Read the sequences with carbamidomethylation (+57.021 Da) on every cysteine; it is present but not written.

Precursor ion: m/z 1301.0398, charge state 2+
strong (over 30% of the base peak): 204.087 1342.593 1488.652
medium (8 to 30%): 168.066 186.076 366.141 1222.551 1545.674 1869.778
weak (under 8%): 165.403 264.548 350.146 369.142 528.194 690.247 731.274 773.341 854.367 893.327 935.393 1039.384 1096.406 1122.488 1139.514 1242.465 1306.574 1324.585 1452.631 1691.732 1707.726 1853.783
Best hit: unassigned
Neutral mass: 2600.065 Da

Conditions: Organism: Homo sapiens. Proteolysis: trypsin. Acquisition: HCD on Orbitrap Fusion Lumos.